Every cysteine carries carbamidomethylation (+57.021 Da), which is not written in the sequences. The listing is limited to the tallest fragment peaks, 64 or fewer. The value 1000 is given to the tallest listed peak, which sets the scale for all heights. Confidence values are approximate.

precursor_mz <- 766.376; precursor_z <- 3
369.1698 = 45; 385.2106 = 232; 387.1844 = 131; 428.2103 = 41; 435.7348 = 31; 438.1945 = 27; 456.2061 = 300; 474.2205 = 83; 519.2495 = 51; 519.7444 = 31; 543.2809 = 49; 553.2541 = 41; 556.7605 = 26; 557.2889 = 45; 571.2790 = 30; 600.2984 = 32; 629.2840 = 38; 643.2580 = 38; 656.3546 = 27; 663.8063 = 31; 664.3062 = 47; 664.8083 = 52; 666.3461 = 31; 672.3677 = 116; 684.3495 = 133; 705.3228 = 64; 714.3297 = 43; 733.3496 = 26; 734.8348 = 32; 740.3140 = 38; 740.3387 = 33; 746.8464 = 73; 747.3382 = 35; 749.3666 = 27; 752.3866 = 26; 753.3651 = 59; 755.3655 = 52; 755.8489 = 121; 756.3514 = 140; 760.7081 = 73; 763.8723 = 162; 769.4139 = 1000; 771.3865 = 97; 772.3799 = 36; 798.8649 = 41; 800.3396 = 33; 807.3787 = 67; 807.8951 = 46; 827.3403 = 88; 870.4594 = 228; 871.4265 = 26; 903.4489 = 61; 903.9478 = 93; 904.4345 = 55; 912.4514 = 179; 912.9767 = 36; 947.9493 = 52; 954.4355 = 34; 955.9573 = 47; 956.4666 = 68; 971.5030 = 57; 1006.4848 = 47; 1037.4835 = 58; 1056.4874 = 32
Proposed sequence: DVATSPISPTENNTTPPDALTR
Reliability: 99%
Modified residues: none; Matched intensity: 72%; Source protein: Serine/threonine-protein kinase PAK 1 (Pak1, P35465); Location: 215-236; Precursor neutral mass: 2296.106 Da; Residues whose order the peaks leave open: D1-A3, P9-T10, P17-R22
Assigned peaks:
369.1698 = 45 <b4-H2O>; 385.2106 = 232 <y7^2+>; 387.1844 = 131 <b4>; 428.2103 = 41 <unknown>; 435.7348 = 31 <y8^2+>; 438.1945 = 27 <unknown>; 456.2061 = 300 <b5-H2O>; 474.2205 = 83 <b5>; 519.2495 = 51 <unknown>; 519.7444 = 31 <unknown>; 543.2809 = 49 <y10^2+>; 553.2541 = 41 <b6-H2O>; 556.7605 = 26 <unknown>; 557.2889 = 45 <y5-H2O>; 571.2790 = 30 <b6>; 600.2984 = 32 <y11^2+>; 629.2840 = 38 <unknown>; 643.2580 = 38 <unknown>; 656.3546 = 27 <a7>; 663.8063 = 31 <unknown>; 664.3062 = 47 <unknown>; 664.8083 = 52 <y12^2+>; 666.3461 = 31 <b7-H2O>; 672.3677 = 116 <y6>; 684.3495 = 133 <b7>; 705.3228 = 64 <unknown>; 714.3297 = 43 <unknown>; 733.3496 = 26 <unknown>; 734.8348 = 32 <unknown>; 740.3140 = 38 <unknown>; 740.3387 = 33 <unknown>; 746.8464 = 73 <unknown>; 747.3382 = 35 <unknown>; 749.3666 = 27 <unknown>; 752.3866 = 26 <y7-NH3>; 753.3651 = 59 <b8-H2O>; 755.3655 = 52 <y14-NH3^2+>; 755.8489 = 121 <unknown>; 756.3514 = 140 <unknown>; 760.7081 = 73 <p-NH3^3+>; 763.8723 = 162 <y14^2+>; 769.4139 = 1000 <y7>; 771.3865 = 97 <b8>; 772.3799 = 36 <unknown>; 798.8649 = 41 <y15-NH3^2+>; 800.3396 = 33 <unknown>; 807.3787 = 67 <y15^2+>; 807.8951 = 46 <unknown>; 827.3403 = 88 <unknown>; 870.4594 = 228 <y8>; 871.4265 = 26 <unknown>; 903.4489 = 61 <y17-H2O^2+>; 903.9478 = 93 <y17-NH3^2+>; 904.4345 = 55 <unknown>; 912.4514 = 179 <y17^2+>; 912.9767 = 36 <unknown>; 947.9493 = 52 <unknown>; 954.4355 = 34 <unknown>; 955.9573 = 47 <y18^2+>; 956.4666 = 68 <y18^2+ 13C>; 971.5030 = 57 <y9>; 1006.4848 = 47 <y19^2+>; 1037.4835 = 58 <unknown>; 1056.4874 = 32 <unknown>

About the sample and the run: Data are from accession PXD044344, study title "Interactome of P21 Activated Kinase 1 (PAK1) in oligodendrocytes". organism=Rattus norvegicus. Experimental condition: material: primary oligodendrocyte culture cells; treatment: anti-PAK1 immunoprecipitation; time: 4 days in vitro; extract: PAK1 immunoprecipitate, in-gel trypsin digest. Cleavage enzyme: trypsin. The peptides were measured on timsTOF Pro.